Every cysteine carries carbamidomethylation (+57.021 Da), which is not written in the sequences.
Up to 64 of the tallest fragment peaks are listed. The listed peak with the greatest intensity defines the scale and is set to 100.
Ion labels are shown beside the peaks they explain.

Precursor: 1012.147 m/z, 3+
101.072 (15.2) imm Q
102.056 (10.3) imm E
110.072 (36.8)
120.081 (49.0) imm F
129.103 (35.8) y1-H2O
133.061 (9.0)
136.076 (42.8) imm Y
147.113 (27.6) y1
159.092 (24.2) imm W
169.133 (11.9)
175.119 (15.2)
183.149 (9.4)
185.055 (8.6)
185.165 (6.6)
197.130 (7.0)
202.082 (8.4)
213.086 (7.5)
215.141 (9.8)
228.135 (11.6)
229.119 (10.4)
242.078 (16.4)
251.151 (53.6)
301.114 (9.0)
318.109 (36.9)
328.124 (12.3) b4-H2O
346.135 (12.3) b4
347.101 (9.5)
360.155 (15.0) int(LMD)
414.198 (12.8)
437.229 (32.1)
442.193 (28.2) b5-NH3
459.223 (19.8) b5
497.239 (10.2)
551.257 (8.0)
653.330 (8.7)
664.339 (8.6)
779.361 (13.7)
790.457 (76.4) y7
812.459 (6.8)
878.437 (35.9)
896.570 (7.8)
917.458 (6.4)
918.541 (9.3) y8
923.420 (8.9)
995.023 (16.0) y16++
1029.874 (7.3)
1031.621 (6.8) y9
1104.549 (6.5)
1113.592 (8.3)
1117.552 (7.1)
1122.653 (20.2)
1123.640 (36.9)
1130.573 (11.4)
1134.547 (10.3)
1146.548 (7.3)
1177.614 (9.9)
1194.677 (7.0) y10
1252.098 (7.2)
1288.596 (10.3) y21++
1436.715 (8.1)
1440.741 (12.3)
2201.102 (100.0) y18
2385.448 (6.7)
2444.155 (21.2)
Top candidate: SGSNLMDEPDFFWENAYLKPVFQATK (prob. 0.90)
Monoisotopic mass: 3033.4219 Da
Bonds covered: 9 of 25
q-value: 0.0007
Protein: DUF155 domain-containing protein (Tb11.02.1180, Q386E2)
Organism: Trypanosoma brucei
Observed mass: 3033.419 Da
Order taken from the database: S1-N4, M6-E8, P9-D10, F11-A16, P20-T25

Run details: Sample: Trypanosoma brucei. Sample conditions: material: cells; time: bloodstream form. The proteins had been digested by trypsin. Spectrometer: Q Exactive. Multiply charged fragments may be listed at their singly charged m/z, since the data were charge-deconvoluted.